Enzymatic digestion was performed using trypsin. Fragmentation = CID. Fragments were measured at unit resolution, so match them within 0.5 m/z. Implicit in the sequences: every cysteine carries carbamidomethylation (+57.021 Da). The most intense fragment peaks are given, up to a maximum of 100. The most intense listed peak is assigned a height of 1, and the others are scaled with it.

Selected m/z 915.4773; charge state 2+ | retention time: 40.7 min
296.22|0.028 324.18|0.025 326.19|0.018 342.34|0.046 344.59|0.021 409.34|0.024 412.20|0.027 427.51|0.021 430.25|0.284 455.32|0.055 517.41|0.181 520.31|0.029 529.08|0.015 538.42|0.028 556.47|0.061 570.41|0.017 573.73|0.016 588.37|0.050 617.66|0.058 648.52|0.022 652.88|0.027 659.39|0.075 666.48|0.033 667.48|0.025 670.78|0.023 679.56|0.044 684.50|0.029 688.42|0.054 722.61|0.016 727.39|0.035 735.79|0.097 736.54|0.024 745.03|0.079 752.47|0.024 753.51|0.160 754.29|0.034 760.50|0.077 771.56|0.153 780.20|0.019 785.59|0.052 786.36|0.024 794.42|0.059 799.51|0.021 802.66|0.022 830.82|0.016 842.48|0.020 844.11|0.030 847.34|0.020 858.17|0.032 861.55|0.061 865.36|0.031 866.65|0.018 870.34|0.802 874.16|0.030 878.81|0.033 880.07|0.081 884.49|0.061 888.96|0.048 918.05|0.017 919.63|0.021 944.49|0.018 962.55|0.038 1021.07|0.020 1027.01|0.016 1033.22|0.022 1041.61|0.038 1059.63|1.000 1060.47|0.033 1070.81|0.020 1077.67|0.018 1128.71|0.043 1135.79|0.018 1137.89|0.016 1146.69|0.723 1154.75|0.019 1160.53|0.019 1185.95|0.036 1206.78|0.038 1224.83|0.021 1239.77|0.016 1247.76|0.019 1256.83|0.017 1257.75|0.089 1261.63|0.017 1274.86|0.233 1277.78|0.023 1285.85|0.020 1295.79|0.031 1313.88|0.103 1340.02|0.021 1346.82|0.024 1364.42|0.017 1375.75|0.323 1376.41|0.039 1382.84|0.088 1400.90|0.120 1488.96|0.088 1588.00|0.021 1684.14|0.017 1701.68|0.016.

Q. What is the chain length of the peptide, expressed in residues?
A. It contains 18 residues.

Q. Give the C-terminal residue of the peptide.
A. Lysine, K.

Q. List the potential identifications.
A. EIVLTQSPTTTAASPGEK
Conf.: 0.99

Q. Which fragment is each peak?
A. 430.25 (y4), 517.41 (y5), 588.37 (y6), 659.39 (y7), 760.50 (y8), 861.55 (y9), 962.55 (y10), 1059.63 (y11), 1146.69 (y12), 1274.86 (y13), 1375.75 (y14), 688.42 (y14++), 1488.96 (y15), 745.03 (y15++), 1588.00 (y16), 342.34 (b3), 455.32 (b4), 556.47 (b5), 684.50 (b6), 771.56 (b7), 1070.81 (b10), 1313.88 (b13), 1400.90 (b14), 1041.61 (y11-H2O), 1128.71 (y12-H2O), 1257.75 (y13-NH3), 538.42 (b5-H2O), 666.48 (b6-H2O), 753.51 (b7-H2O), 1154.75 (b11-NH3), 1224.83 (b12-H2O), 1295.79 (b13-H2O), 1382.84 (b14-H2O), 427.51 (a4), 1285.85 (a13), 1060.47 (y11 M+1)

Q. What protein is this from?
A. Ig-like domain-containing protein (ENSRNOG00000070183, A0A8I6A0D4, Rattus norvegicus), residues 21 to 38.

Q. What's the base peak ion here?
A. The m/z 1059.63 peak is y11, meaning the last 11 residues (PTTTAASPGEK), charge 1+.